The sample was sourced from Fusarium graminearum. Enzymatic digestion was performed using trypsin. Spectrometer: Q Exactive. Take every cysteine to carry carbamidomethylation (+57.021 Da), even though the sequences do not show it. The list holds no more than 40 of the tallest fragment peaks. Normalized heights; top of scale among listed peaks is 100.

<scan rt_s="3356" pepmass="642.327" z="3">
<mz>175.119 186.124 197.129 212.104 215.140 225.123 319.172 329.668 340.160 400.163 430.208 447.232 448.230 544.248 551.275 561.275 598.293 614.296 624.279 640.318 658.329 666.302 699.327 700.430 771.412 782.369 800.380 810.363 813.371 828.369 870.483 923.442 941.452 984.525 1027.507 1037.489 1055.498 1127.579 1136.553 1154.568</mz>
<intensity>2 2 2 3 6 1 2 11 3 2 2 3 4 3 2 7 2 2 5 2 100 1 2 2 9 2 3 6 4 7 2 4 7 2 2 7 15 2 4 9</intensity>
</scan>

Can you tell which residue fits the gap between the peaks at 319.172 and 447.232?
The gap is 128.060, which matches glutamine (Q), residue mass 128.059.

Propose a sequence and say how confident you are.
ELFDHWINVLPNQGSR
Estimated probability: 99%

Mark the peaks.
175.119 y1+; 212.104 int PN; 215.140 a2+; 225.123 b2-H2O+; 319.172 y3+; 329.668 y6++; 340.160 int PNQ; 400.163 int FDH; 430.208 y4-NH3+; 447.232 y4+; 544.248 y5-NH3+; 551.275 int HWIN; 561.275 y5+; 624.279 b5-H2O+; 640.318 y6-H2O+; 658.329 y6+; 771.412 y7+; 800.380 a6+; 810.363 b6-H2O+; 828.369 b6+; 870.483 y8+; 923.442 b7-H2O+; 941.452 b7+; 984.525 y9+; 1027.507 a8+; 1037.489 b8-H2O+; 1055.498 b8+; 1136.553 b9-H2O+; 1154.568 b9+

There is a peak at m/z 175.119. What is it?
m/z 175.119 is assigned as y1+, that is, the last residue (R), charge 1+.

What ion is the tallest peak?
Peak m/z 658.329 -> y6+: the last 6 residues (PNQGSR), charge 1+.